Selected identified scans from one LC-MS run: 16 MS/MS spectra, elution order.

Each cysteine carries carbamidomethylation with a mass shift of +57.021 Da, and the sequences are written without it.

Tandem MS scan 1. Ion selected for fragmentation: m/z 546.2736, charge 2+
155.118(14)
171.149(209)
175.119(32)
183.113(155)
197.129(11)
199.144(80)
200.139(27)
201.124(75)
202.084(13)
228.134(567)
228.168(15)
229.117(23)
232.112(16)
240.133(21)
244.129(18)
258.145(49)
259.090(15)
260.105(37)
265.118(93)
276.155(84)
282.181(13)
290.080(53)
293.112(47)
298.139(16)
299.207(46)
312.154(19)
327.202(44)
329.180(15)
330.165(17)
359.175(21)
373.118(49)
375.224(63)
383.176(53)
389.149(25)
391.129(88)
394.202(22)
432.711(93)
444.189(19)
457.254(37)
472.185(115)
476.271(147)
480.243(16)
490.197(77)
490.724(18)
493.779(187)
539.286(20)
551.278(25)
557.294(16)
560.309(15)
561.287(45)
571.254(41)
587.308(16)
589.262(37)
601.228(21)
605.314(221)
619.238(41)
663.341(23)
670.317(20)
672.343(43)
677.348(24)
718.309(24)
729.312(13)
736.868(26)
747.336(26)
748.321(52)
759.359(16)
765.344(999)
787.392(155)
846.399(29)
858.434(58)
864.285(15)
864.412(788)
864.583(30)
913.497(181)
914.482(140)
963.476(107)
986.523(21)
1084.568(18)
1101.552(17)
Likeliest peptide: GAVVCETVEK, high, 99%
Mass error: -0.2 ppm | Protein: Phosphoribosylamine--glycine ligase (purD, O66949)
Fragment matches:
mz,ion
171.149,internal VV-CO
183.113,internal TV-H2O
199.144,internal VV
200.139,a3
201.124,internal TV
228.134,b3
229.117,internal VE
232.112,internal VC-CO
258.145,y2-H2O
260.105,internal VC
276.155,y2
290.080,internal CE
299.207,a4
312.154,internal ETV-H2O
327.202,b4
330.165,internal ETV
359.175,internal VVC
373.118,internal CET-H2O
375.224,y3
383.176,y6++
389.149,internal VCE
391.129,internal CET
432.711,y7++
476.271,y4
490.197,internal VCET
587.308,y5-H2O
605.314,y5
747.336,y6-H2O
748.321,y6-NH3
765.344,y6
846.399,y7-H2O
864.412,y7
963.476,y8

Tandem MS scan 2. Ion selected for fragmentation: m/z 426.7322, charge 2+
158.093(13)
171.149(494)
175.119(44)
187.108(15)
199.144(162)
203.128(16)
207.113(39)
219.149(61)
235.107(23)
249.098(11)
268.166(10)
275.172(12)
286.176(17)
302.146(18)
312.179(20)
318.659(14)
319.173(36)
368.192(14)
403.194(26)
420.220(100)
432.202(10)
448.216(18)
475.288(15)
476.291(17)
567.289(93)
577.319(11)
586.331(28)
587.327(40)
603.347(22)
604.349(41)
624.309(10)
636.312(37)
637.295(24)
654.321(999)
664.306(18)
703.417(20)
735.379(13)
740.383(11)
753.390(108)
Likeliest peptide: VVSFTGSR, high, 99%
Mass error: -0.3 ppm | Protein: Aldehyde dehydrogenase family protein (EYH37_02525, A0A9D1CF34)
Fragment matches:
mz,ion
158.093,y1-NH3
171.149,a2
175.119,y1
187.108,internal VS
199.144,b2
207.113,internal SF-CO
235.107,internal SF
268.166,b3-H2O
286.176,b3
302.146,y3-NH3
318.659,y6-H2O++
319.173,y3
368.192,y7-H2O++
403.194,y4-NH3
420.220,y4
567.289,y5
636.312,y6-H2O
637.295,y6-NH3
654.321,y6
735.379,y7-H2O
753.390,y7

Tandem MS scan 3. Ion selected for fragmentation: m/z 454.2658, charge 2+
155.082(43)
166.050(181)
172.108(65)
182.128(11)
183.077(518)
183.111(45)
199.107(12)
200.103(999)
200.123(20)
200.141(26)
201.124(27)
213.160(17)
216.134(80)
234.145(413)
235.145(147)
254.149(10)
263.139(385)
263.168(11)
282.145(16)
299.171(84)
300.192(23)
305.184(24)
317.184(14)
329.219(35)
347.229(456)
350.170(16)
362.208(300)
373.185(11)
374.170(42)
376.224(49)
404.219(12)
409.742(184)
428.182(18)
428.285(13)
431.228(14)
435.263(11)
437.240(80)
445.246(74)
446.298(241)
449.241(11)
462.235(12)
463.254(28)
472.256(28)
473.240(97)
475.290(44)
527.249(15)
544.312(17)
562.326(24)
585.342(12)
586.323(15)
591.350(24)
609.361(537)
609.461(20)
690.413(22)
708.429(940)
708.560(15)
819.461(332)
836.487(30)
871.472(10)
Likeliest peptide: AQVYVLSK, high, 99%
Mass error: -0.5 ppm | Protein: Elongation factor Tu (tufA, O66429)
Fragment matches:
mz,ion
172.108,a2
183.077,b2-NH3
183.111,internal LS-H2O
200.103,b2
201.124,internal LS
213.160,internal VL
216.134,y2-H2O
234.145,y2
235.145,internal VY-CO
263.139,internal VY
282.145,b3-NH3
299.171,b3
300.192,internal VLS
305.184,y5++
329.219,y3-H2O
347.229,y3
362.208,internal VYV
376.224,internal YVL
409.742,y7-H2O++
428.285,y4-H2O
446.298,y4
462.235,b4
463.254,internal YVLS
475.290,internal VYVL
591.350,y5-H2O
609.361,y5
690.413,y6-H2O
708.429,y6
819.461,y7-NH3
836.487,y7

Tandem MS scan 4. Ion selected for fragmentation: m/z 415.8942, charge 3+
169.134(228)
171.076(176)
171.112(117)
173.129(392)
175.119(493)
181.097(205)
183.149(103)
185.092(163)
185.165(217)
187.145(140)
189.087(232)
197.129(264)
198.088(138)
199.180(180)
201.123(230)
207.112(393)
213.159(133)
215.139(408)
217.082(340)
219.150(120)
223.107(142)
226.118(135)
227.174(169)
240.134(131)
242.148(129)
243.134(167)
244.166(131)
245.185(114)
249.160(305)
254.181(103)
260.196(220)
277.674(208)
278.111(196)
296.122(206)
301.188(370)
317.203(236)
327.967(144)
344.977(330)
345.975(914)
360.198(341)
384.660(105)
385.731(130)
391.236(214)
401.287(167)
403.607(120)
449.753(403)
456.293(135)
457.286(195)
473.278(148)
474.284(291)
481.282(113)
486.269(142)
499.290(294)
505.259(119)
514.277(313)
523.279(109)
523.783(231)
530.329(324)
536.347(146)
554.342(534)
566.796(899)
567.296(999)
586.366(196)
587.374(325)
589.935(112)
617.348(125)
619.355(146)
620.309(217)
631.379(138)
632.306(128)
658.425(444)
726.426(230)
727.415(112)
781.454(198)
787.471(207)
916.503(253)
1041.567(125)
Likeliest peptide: LSEEEKEILR, high, 99%
Mass error: -0.4 ppm | Protein: GGDEF domain-containing protein (aq_387, O66708)
Fragment matches:
mz,ion
173.129,a2
175.119,y1
201.123,b2
401.287,y3
449.753,y7-H2O++
514.277,y8-H2O++
523.279,y8++
530.329,y4
566.796,y9++
567.296,y9++ M+1
658.425,y5
787.471,y6
916.503,y7

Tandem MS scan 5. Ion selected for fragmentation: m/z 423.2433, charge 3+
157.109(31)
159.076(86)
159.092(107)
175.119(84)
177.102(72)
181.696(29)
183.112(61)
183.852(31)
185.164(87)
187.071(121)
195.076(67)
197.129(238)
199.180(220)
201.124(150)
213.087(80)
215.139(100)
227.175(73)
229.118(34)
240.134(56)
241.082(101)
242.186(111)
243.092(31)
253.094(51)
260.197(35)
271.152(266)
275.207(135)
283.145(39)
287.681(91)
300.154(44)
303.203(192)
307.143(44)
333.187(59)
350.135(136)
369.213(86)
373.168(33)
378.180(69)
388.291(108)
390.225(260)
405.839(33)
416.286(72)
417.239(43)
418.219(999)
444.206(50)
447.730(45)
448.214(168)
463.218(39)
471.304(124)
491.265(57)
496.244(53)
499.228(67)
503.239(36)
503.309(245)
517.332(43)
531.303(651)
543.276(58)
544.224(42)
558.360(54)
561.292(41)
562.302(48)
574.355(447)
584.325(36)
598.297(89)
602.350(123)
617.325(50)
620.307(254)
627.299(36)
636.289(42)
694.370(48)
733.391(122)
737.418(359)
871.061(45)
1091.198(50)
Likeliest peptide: RNFLYGELKK, high, 99%
Mass error: -0.3 ppm | Protein: Aminotransferase (AspC family) (aspC3, O66737)
Fragment matches:
mz,ion
159.076,internal GE-CO
187.071,internal GE
242.186,internal LK
271.152,b2
275.207,y2
287.681,y5++
300.154,internal GEL
350.135,internal YGE
369.213,y6++
388.291,y3
390.225,a3
417.239,parent-H2O+++
418.219,b3
463.218,internal LYGE
503.309,a4
517.332,y4
531.303,b4
574.355,y5
694.370,b5
737.418,y6

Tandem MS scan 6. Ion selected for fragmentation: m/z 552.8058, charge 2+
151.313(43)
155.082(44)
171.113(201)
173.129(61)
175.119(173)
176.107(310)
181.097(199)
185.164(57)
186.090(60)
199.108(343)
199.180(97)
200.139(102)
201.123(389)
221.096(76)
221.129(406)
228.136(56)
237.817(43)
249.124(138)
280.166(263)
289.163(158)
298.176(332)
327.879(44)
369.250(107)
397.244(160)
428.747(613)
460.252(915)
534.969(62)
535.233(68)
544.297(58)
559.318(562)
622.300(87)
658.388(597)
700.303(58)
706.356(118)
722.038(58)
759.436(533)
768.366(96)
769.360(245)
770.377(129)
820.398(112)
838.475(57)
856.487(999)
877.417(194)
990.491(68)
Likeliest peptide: FTPTVVPTSR, high, 99%
Mass error: -0.4 ppm | Protein: N-acetyl-gamma-glutamyl-phosphate reductase (argC, O67724)
Fragment matches:
mz,ion
171.113,internal TP-CO
173.129,internal TV-CO
175.119,y1
181.097,internal TP-H2O
199.108,internal TP
201.123,internal TV
221.129,a2
249.124,b2
280.166,y5++
298.176,internal PTV
397.244,internal PTVV
428.747,y8++
460.252,y4
544.297,parent-NH3++
559.318,y5
658.388,y6
759.436,y7
838.475,y8-H2O
856.487,y8

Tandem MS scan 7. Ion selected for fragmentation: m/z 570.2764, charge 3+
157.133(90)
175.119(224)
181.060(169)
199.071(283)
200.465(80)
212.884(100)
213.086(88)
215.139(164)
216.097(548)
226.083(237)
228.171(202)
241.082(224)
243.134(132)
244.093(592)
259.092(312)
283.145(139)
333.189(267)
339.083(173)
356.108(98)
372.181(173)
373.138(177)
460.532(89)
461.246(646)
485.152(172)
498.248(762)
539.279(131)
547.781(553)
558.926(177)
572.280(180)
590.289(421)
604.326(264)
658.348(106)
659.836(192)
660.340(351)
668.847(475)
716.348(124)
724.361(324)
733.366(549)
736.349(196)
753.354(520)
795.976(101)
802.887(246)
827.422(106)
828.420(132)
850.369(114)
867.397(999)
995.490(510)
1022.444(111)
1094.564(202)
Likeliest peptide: NEEELVKNYEQASR, high, 99%
Mass error: +0.6 ppm | Protein: Pyruvate carboxylase n-terminal domain (pycB, O67483)
Fragment matches:
mz,ion
175.119,y1
215.139,internal EL-CO
216.097,a2
226.083,b2-H2O
228.171,internal VK
241.082,internal EE-H2O
243.134,internal EL
244.093,b2
259.092,internal EE
333.189,y3
356.108,b3-NH3
373.138,b3
461.246,y4
485.152,b4-NH3
498.248,y8++
547.781,y9++
572.280,y5-H2O
590.289,y5
604.326,y10++
659.836,y11-H2O++
660.340,y11-NH3++
668.847,y11++
724.361,y12-H2O++
733.366,y12++
753.354,y6
850.369,y7-NH3
867.397,y7
995.490,y8
1094.564,y9

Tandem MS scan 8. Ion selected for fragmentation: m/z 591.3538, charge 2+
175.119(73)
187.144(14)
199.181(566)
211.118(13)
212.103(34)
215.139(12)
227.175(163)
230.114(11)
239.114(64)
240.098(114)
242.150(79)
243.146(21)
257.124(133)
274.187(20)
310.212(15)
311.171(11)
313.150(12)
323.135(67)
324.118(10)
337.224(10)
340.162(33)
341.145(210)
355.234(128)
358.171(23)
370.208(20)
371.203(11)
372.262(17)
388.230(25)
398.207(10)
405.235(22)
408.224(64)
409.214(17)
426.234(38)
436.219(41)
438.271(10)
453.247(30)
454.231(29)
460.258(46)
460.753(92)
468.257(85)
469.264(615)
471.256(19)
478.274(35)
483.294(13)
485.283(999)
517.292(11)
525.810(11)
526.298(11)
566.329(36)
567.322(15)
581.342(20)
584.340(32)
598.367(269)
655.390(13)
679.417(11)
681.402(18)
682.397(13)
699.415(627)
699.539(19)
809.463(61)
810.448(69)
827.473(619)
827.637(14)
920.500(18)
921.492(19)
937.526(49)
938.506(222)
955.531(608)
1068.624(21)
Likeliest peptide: LIQQTLPNVR, high, 99%
Mass error: +0.2 ppm | Protein: Malonyl CoA-acyl carrier protein transacylase (fabD, O67041)
Fragment matches:
mz,ion
175.119,y1
187.144,internal TL-CO
199.181,a2
212.103,internal PN
215.139,internal TL
227.175,b2
230.114,internal QT
242.150,internal IQ
257.124,internal QQ
274.187,y2
311.171,internal PNV
337.224,b3-H2O
340.162,internal QQT-H2O
355.234,b3
358.171,internal QQT
370.208,internal IQQ
371.203,y3-NH3
388.230,y3
405.235,y7-H2O++
426.234,internal TLPN
468.257,y4-NH3
469.264,y8-H2O++
471.256,internal IQQT
478.274,y8++
483.294,b4
485.283,y4
525.810,y9-H2O++
526.298,y9-NH3++
566.329,b5-H2O
581.342,y5-NH3
584.340,b5
598.367,y5
679.417,b6-H2O
681.402,y6-H2O
699.415,y6
809.463,y7-H2O
810.448,y7-NH3
827.473,y7
937.526,y8-H2O
938.506,y8-NH3
955.531,y8
1068.624,y9

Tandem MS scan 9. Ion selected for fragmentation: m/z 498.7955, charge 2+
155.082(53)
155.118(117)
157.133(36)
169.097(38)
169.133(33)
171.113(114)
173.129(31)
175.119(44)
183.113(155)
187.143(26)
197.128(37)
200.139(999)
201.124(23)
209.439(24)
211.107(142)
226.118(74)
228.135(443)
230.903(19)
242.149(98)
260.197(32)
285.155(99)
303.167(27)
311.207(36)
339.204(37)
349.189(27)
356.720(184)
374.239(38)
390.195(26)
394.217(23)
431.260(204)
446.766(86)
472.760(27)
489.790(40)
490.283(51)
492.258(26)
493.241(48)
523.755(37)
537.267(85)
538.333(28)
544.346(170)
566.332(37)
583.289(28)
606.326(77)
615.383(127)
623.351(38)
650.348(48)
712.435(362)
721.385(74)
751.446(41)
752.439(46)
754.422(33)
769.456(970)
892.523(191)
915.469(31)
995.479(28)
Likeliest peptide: NLGPALGNLK, high, 99%
Mass error: +0.1 ppm | Protein: D-lactate dehydrogenase (dld1, O67645)
Fragment matches:
mz,ion
155.082,internal GP
169.097,internal PA
171.113,internal LG
200.139,a2
211.107,b2-NH3
226.118,internal GPA
228.135,b2
242.149,internal ALG
260.197,y2
285.155,b3
339.204,internal LGPA
356.720,y7++
374.239,y3
431.260,y4
489.790,parent-H2O++
490.283,parent-NH3++
538.333,a6
544.346,y5
566.332,b6
606.326,b7-NH3
615.383,y6
623.351,b7
712.435,y7
769.456,y8

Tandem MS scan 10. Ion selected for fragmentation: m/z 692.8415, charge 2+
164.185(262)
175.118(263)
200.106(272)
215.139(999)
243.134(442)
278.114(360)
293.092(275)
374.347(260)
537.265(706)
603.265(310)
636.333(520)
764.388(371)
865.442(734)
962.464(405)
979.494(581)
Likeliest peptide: ELYNTQVENFK, high, 99%
Mass error: +1.0 ppm | Protein: Arginine--tRNA ligase (argS, O67068)
Fragment matches:
mz,ion
215.139,a2
243.134,b2
278.114,internal YN
537.265,y4
636.333,y5
764.388,y6
865.442,y7
962.464,y8-NH3
979.494,y8

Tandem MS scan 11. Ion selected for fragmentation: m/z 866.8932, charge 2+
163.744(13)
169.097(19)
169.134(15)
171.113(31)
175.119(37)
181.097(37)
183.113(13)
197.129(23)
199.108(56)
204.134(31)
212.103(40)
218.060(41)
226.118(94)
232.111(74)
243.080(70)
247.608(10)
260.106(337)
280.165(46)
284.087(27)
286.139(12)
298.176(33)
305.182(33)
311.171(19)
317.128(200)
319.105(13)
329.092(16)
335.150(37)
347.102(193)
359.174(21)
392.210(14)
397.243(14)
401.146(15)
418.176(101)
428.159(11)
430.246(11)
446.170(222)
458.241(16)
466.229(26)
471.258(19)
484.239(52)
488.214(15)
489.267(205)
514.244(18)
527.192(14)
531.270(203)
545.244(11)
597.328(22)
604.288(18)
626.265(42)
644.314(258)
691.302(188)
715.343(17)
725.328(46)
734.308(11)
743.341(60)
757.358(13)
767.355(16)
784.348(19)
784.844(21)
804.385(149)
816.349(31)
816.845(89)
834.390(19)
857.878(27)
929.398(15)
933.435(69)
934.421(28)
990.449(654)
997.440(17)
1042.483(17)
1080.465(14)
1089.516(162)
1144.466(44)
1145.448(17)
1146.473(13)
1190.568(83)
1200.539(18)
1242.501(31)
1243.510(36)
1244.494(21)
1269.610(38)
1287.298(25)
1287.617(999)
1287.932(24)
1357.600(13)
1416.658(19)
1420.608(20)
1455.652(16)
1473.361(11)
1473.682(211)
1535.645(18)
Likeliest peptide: VCGEPTVGEICPVCR, high, 99%
Mass error: -1.4 ppm | Protein: Uncharacterized protein (aq_1333, O67352)
Fragment matches:
mz,ion
171.113,internal PT-CO
175.119,y1
181.097,internal PT-H2O
199.108,internal PT
218.060,internal CG
232.111,a2
260.106,b2
280.165,internal PTV-H2O
286.139,internal VGE
298.176,internal PTV
317.128,b3
329.092,internal CGE-H2O
335.150,y2
347.102,internal CGE
418.176,a4
428.159,b4-H2O
446.170,b4
484.239,internal PTVGE
514.244,y4-NH3
531.270,y4
597.328,internal PTVGEI
626.265,b6-H2O
644.314,y11++
691.302,y5
715.343,a7
725.328,b7-H2O
743.341,b7
804.385,y6
929.398,b9
933.435,y7
990.449,y8
1042.483,b10
1089.516,y9
1190.568,y10
1269.610,y11-H2O
1287.617,y11
1416.658,y12
1473.682,y13
Likely co-fragmented peptide: VPNFEM(+15.99)ETYDPSTGK, charge 2, m/z 865.88; its peaks: b2 197.129, y2 204.134, y3 305.182, b3 311.171, b4 458.241, y5 489.267, y7 767.355, y9 997.440, b10 1242.501

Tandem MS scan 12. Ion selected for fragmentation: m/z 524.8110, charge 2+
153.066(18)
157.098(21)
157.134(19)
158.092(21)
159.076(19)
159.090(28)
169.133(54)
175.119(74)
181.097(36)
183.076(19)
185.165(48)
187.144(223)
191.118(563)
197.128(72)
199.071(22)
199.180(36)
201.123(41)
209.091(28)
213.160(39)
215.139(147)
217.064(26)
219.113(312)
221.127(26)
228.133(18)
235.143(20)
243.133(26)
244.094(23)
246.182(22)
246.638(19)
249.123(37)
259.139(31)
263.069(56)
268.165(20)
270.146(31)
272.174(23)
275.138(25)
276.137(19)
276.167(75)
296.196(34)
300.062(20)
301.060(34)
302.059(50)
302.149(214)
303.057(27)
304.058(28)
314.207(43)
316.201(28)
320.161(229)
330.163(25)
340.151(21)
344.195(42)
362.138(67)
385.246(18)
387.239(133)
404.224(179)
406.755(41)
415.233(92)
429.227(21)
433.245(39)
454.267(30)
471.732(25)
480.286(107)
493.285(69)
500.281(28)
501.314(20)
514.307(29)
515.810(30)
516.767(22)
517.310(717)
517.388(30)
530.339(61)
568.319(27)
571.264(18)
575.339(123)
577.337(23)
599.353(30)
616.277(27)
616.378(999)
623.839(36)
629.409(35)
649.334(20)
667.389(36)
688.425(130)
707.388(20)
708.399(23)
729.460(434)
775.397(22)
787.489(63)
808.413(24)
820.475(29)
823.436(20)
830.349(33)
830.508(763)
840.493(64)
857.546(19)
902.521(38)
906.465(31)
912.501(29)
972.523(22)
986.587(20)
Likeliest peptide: AFTLVLQTR, high, 99%
Mass error: -0.2 ppm | Protein: Probable glycine dehydrogenase (decarboxylating) subunit 1 (gcvPA, O67193)
Fragment matches:
mz,ion
158.092,y1-NH3
175.119,y1
185.165,internal LV-CO
187.144,internal TL-CO
191.118,a2
197.128,internal TL-H2O
213.160,internal LV
215.139,internal TL
219.113,b2
221.127,internal FT-CO
249.123,internal FT
259.139,y2-NH3
276.167,y2
296.196,internal TLV-H2O
302.149,b3-H2O
314.207,internal TLV
320.161,b3
404.224,y3
406.755,y7-H2O++
415.233,b4-H2O
433.245,b4
480.286,y8-H2O++
500.281,y4-NH3
514.307,b5-H2O
515.810,parent-H2O++
517.310,y4
599.353,y5-NH3
616.378,y5
729.460,y6
830.508,y7
Likely co-fragmented peptide: VQRPSVCNAVENLVINRK, charge 4, m/z 524.79; its peaks: b2 228.133, y4 530.339, b5 568.319, y5 629.409, b6 667.389

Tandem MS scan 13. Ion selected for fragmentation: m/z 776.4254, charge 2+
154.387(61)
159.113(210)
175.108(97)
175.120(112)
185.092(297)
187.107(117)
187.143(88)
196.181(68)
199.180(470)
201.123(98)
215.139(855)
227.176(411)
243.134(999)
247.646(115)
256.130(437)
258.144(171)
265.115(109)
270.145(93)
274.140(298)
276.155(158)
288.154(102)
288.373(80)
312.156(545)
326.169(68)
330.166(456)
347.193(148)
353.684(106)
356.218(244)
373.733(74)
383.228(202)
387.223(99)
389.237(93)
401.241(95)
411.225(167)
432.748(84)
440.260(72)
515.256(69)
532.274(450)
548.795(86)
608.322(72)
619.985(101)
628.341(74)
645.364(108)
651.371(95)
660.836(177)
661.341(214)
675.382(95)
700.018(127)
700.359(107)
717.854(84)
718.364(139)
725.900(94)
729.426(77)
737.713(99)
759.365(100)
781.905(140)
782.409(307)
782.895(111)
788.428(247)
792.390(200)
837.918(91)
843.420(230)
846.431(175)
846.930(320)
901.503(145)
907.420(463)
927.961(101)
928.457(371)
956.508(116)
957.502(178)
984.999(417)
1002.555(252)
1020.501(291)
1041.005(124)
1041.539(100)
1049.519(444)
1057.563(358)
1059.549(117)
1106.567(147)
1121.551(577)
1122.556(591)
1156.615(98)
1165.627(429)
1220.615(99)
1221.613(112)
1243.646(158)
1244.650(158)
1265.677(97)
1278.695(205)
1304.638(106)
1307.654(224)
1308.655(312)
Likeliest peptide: TTALYTLHYVLEK, high, 99%
Mass error: +1.2 ppm | Protein: Valine--tRNA ligase (valS, O67411)
Fragment matches:
mz,ion
175.108,a2
185.092,b2-H2O
256.130,b3-H2O
258.144,y2-H2O
274.140,b3
276.155,y2
387.223,b4
389.237,y3
532.274,b5-H2O
651.371,y5
675.382,y11++
725.900,y12++
788.428,y6
901.503,y7
1002.555,y8
1165.627,y9
1278.695,y10
Likely co-fragmented peptide: LESVTLDM(+15.99)LGQAEK, charge 2, m/z 775.39; its peaks: b2 243.134, b3 330.166, y3 347.193, y7 792.390, y8 907.420, y9 1020.501, y10 1121.551, y11 1220.615, y12 1307.654

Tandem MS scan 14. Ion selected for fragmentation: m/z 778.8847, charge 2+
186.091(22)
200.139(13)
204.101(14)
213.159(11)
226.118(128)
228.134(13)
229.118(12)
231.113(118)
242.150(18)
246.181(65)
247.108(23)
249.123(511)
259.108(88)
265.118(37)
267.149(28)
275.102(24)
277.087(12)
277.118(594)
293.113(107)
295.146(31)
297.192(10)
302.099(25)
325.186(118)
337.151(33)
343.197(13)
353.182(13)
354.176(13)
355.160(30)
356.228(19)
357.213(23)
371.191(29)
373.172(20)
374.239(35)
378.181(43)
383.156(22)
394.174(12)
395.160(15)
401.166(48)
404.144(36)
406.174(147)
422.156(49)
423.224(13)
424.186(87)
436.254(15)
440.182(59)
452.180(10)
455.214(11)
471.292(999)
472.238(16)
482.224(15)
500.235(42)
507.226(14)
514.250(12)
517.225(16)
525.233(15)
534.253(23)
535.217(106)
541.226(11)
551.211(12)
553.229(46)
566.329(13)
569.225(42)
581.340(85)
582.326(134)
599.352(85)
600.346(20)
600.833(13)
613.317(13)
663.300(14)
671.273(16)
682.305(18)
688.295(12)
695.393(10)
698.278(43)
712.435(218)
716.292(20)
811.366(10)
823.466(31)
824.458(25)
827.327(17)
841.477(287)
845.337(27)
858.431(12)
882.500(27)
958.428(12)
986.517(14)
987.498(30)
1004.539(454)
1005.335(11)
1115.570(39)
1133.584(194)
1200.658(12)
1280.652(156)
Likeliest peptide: EFFEYELQPQVK, high, 99%
Mass error: -0.7 ppm | Protein: Glutamyl-tRNA(Gln) amidotransferase subunit A (gatA, O66610)
Fragment matches:
mz,ion
200.139,internal QV-CO
226.118,internal QP
228.134,internal QV
242.150,internal LQ
246.181,y2
249.123,a2
259.108,b2-H2O
265.118,internal EY-CO
267.149,internal FF-CO
275.102,internal EY-H2O
277.118,b2
293.113,internal EY
295.146,internal FF
325.186,internal PQV
353.182,internal ELQ-H2O
354.176,internal QPQ
356.228,y3-H2O
357.213,y3-NH3
371.191,internal ELQ
374.239,y3
404.144,internal EYE-H2O
406.174,b3-H2O
422.156,internal EYE
424.186,b3
440.182,internal FEY
471.292,y4
525.233,a4
534.253,internal YELQ
535.217,b4-H2O
553.229,b4
569.225,internal FEYE
582.326,y5-NH3
599.352,y5
688.295,a5
698.278,b5-H2O
712.435,y6
716.292,b5
823.466,y7-H2O
824.458,y7-NH3
827.327,b6-H2O
841.477,y7
845.337,b6
1004.539,y8
1115.570,y9-H2O
1133.584,y9
1280.652,y10

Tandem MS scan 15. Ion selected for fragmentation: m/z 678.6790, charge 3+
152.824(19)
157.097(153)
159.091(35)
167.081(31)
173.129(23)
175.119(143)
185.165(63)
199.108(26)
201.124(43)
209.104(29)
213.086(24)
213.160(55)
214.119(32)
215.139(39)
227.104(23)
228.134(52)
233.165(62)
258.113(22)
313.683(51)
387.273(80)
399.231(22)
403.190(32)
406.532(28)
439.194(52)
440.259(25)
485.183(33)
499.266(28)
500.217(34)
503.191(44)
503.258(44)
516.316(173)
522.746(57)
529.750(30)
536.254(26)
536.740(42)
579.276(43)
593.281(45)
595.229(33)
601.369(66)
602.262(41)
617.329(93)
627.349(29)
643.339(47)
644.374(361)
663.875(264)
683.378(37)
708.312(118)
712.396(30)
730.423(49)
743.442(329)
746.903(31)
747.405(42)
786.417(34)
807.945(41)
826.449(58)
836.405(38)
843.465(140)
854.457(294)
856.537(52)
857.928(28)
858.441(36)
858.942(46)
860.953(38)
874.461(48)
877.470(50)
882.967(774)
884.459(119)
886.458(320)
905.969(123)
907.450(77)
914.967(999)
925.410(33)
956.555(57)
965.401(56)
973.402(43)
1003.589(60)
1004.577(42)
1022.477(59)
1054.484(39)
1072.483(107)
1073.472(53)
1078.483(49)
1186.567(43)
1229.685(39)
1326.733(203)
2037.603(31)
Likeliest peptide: AHPECIPCLINQGLNAVK, fairly high, 90%
Mass error: -1.7 ppm | Protein: Damage-control phosphatase ARMT1-like metal-binding domain-containing protein (aq_893, O67042)
Fragment matches:
mz,ion
209.104,b2
403.190,b7++
595.229,b5
601.369,y6
663.875,y12++
708.312,b6
712.396,y7-NH3
826.449,y8-NH3
843.465,y8
956.555,y9
965.401,b8
1078.483,b9
1229.685,y11
1326.733,y12

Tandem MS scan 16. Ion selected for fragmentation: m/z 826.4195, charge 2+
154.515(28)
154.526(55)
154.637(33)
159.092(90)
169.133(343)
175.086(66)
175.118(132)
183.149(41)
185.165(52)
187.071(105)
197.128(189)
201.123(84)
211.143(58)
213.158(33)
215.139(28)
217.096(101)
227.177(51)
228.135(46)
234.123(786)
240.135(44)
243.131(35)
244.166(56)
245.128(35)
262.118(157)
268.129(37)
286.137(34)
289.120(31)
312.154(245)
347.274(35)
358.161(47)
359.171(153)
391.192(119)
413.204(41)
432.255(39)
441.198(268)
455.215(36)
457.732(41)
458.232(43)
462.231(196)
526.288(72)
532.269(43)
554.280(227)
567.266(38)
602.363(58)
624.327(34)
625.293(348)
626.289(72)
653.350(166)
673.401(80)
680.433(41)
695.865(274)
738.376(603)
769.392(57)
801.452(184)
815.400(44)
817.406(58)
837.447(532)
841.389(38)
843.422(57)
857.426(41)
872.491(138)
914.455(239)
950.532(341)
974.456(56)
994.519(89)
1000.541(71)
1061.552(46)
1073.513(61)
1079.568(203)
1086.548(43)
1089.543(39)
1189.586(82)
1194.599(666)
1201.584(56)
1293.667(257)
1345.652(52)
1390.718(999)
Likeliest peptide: NFPVDELVLYASER, high, 99%
Mass error: -0.5 ppm | Protein: Aspartate-semialdehyde dehydrogenase (asd, O67716)
Fragment matches:
mz,ion
169.133,internal PV-CO
175.118,y1
185.165,internal LV-CO
197.128,internal PV
213.158,internal LV
215.139,internal EL-CO
234.123,a2
243.131,internal EL
245.128,internal FP
262.118,b2
312.154,internal PVD
358.161,internal DEL
359.171,b3
391.192,y3
441.198,internal PVDE
462.231,y4
554.280,internal PVDEL
625.293,y5
653.350,internal PVDELV
695.865,y12++
738.376,y6
769.392,y13++
815.400,b7
817.406,parent-H2O++
837.447,y7
914.455,b8
950.532,y8
1061.552,y9-H2O
1079.568,y9
1194.599,y10
1293.667,y11
1390.718,y12

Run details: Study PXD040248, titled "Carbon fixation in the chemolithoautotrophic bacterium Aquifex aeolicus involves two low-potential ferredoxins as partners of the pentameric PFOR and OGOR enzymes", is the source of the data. The origin of the sample is Aquifex aeolicus. Sample details: strain: VF5; material: cells; medium: SME mineral medium with H2/CO2 and thiosulfate; time: late exponential phase; extract: soluble fraction. Protein cleavage by trypsin. MS/MS on Q Exactive, fragmentation by HCD.